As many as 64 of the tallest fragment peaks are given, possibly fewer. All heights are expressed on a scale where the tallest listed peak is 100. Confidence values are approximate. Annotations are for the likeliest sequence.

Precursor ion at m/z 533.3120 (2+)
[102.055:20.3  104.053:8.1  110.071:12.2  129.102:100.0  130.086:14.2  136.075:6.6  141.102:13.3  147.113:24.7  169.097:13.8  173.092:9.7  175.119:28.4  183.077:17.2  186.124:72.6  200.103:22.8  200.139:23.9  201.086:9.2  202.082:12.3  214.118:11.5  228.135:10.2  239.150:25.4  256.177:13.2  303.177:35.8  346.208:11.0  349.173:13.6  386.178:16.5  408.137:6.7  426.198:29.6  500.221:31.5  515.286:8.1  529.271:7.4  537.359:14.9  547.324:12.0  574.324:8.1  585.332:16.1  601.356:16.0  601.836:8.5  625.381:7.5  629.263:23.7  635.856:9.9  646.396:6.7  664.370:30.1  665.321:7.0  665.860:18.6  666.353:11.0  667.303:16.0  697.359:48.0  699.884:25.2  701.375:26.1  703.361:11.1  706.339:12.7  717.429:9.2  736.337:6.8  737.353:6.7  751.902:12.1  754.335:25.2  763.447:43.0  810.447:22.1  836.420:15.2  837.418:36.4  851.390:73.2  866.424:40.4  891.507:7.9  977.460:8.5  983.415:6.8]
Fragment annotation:
175.119  y1
303.177  y2
529.271  y4
697.359  y6
810.447  y7
256.177  b2
763.447  b7
891.507  b8
239.150  b2-NH3
102.055  immonium E
Peptide: VRIPAPEQR
How sure: 99%
Other contenders: none close
Modifications: none
Elemental formula: C46H80N16O13
Error: +0.3 ppm
Share of listed intensity explained: 20%
Protein match: Oligopeptide/dipeptide ABC transporter, ATPase subunit (Amuc_1852, B2UN55)
Location: 141-149

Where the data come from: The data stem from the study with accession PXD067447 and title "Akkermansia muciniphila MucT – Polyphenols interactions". Sample source (organism): Akkermansia muciniphila ATCC BAA-835. Sample details: strain: MucT (ATCC BAA-835); material: cells; medium: basal medium; treatment: vehicle control; time: 21 h. Protein digestion was performed with trypsin. Precursors were fragmented using HCD; instrument: Orbitrap Exploris 480.